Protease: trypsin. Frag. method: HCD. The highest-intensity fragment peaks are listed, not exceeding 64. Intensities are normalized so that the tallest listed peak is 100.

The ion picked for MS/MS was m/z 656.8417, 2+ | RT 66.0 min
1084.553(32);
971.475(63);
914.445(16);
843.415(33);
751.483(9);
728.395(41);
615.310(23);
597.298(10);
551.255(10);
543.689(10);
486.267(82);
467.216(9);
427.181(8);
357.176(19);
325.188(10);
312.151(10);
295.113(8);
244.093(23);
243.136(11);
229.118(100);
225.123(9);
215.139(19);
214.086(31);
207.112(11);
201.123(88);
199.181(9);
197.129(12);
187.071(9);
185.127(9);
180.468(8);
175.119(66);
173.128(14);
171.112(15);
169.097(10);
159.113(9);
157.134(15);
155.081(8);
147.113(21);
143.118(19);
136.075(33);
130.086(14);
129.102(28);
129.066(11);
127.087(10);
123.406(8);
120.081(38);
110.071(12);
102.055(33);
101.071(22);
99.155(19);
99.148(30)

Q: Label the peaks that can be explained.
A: 101.071 internal GA-CO, 102.055 imm(E), 129.066 internal GA, 143.118 internal LG-CO, 171.112 internal LG, 175.119 y1, 187.071 internal AD, 197.129 internal PV, 201.123 a2, 215.139 internal EL-CO, 225.123 internal EL-H2O, 229.118 b2, 243.136 internal EL, 244.093 internal GAD, 357.176 internal LGAD, 486.267 y4, 597.298 y5-H2O, 615.310 y5, 728.395 y6, 843.415 y7, 914.445 y8, 971.475 y9, 1084.553 y10

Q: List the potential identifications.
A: VELGADLEPVDR 0.99

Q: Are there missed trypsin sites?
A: No missed sites.

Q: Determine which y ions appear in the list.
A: y1, y4, y5, y6, y7, y8, y9 and y10.

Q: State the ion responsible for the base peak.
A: The peak at m/z 229.118 belongs to b2, i.e. the first 2 residues (VE), charge 1+.